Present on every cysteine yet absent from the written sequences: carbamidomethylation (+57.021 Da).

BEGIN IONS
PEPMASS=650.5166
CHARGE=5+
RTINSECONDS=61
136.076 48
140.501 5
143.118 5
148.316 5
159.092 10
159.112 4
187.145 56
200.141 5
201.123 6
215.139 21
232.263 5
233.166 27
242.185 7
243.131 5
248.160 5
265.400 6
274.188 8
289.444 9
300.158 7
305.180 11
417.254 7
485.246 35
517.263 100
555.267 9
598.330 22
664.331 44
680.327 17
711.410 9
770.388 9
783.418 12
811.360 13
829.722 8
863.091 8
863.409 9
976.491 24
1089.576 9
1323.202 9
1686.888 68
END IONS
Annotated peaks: 187.145 a2, 215.139 b2, 248.160 y2, 305.180 y3, 517.263 y5, 664.331 y6, 783.418 b7, 811.360 y7
First choice: TLLKPDDVM[Oxidation]DGVASMIHEVGIEAM[Oxidation]FPDGTK (35%) or TLLKPDDVMDGVASM[Oxidation]IHEVGIEAM[Oxidation]FPDGTK (25%) or something unlisted (40%)
The doubt is over which residue is modified.
Observed mass: 3247.547 Da

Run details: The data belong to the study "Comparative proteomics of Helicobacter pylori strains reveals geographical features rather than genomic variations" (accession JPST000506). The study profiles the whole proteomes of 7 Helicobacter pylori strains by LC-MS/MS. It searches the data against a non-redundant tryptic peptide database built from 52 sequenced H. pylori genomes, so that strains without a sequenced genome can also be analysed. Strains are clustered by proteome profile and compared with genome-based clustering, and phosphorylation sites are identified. Conditions of this sample: organism: Helicobacter pylori. The enzyme used for digestion was trypsin.